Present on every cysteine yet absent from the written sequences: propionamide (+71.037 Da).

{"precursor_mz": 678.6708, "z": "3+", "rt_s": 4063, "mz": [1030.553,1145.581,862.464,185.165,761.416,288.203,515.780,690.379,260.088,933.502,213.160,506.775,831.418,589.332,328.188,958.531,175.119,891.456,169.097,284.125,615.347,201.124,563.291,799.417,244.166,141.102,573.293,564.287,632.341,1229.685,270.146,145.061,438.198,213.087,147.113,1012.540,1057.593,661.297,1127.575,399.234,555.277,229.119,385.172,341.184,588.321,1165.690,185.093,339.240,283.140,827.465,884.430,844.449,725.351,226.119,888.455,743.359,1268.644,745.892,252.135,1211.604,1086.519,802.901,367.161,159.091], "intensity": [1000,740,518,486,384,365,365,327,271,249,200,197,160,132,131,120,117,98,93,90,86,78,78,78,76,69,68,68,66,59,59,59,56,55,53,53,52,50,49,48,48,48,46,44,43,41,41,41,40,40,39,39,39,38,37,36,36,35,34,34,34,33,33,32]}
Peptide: SGDLGDMEPLKGTTPLM(ox)QK
Match confidence: 0.90
Close rivals: none found
Modified residues: oxidation on M17
Calculated monoisotopic mass: 2032.9809 Da
Mass error: +4.7 ppm
Bond coverage: 8 of 18
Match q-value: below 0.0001
Organism: Homo sapiens
Annotation: b3 260.088 | y15(2+) 831.418 | y8 891.456 | y11(2+) 615.347 | y15-CH4SO(2+) 799.417 | y5 632.341 | y11 1229.685 | b2 145.061 | y1 147.113 | y11-CH4SO 1165.690 | y14(2+) 802.901

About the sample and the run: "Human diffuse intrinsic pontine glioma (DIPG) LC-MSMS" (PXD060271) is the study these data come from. Sample species: Homo sapiens. Peptides were generated by digestion with trypsin. The mass spectrometer used was Q Exactive HF, with HCD as the fragmentation method.